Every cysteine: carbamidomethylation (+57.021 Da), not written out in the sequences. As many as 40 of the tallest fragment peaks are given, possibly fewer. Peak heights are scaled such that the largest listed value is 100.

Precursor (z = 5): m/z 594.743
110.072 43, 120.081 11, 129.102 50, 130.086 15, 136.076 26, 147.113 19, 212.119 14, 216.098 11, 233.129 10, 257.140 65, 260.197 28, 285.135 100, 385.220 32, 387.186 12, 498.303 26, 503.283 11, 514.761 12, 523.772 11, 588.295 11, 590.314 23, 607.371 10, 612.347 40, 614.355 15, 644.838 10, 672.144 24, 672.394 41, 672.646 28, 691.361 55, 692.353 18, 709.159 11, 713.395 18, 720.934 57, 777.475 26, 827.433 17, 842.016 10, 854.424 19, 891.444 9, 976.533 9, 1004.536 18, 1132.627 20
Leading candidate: HFPYAQRQFLKLGGLQVLRTLVQEK 90%
Modifications: none
Formula: C138H221N39O34
Backbone bonds with an ion: 9 of 24
From protein: Nucleotide exchange factor SIL1 (SIL1, Q9H173)
Position in protein: 299-323
Taxon: Homo sapiens
Order taken from the database: H1-F2, P3-Q8, G13-L15, Q16-L21, V22-E24
Peak labels: y1 +K 147.113 | y4 +VQE 503.283 | y10²⁺ 607.371 | y13²⁺ +GGL 720.934 | y14²⁺ +L 777.475 | b2 +HF 285.135 | b8²⁺ 514.761 | b9²⁺ +F 588.295 | b10²⁺ +L 644.838 | y1-H2O 129.102 | y1-NH3 130.086 | y3-NH3 387.186 | a2 257.140 | Imm-H 110.072 | Imm-F 120.081 | Imm-Y 136.076

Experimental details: Sample origin: Homo sapiens. Digestion enzyme: trypsin. MS2 fragmentation method: HCD.